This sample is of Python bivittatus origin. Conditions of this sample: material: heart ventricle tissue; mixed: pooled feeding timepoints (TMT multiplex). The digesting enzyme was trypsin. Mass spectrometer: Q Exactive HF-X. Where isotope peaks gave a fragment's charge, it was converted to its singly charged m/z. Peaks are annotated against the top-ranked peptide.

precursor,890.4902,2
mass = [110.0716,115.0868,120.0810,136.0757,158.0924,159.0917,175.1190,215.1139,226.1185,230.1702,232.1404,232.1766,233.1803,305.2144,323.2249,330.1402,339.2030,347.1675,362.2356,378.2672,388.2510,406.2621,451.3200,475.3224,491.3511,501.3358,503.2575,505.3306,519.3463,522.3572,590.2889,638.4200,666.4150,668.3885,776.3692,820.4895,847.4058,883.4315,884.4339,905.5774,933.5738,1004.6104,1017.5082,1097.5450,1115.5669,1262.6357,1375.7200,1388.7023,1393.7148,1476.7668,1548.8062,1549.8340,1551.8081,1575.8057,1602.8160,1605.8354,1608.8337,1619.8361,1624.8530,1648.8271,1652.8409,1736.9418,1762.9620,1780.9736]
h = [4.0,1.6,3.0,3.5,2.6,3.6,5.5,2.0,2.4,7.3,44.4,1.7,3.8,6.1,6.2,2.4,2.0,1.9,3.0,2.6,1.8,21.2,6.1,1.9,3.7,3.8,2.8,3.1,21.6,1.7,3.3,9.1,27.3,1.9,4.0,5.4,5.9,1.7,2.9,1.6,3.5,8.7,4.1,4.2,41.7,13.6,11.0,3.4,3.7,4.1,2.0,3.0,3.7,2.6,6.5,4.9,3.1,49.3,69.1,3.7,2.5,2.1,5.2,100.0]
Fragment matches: 120.0810: immonium F, 158.0924: y1-NH3, 159.0917: immonium W, 175.1190: y1, 215.1139: y2-NH3, 232.1404: y2, 305.2144: tag ion, 330.1402: y3-NH3, 339.2030: int PGIA, 347.1675: y3, 378.2672: a1, 406.2621: b1, 491.3511: a2, 501.3358: b2-H2O, 503.2575: y5, 519.3463: b2, 590.2889: y6, 638.4200: a3, 666.4150: b3, 776.3692: y7, 820.4895: b5, 847.4058: y8, 905.5774: a6, 933.5738: b6, 1004.6104: b7, 1017.5082: y10, 1097.5450: y11-NH3
Top hit: (tmtpro)-TLFPGIAWSGVDGR
ID confidence: confident, 99%
PTMs: a TMTpro tag on the N-terminus
Formula: C76[13C]7H127N19[15N]2O22
Calculated mass: 1778.9640 Da
Share of listed intensity explained: 35%
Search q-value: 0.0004
Species: Python bivittatus
Neutral mass: 1778.966 Da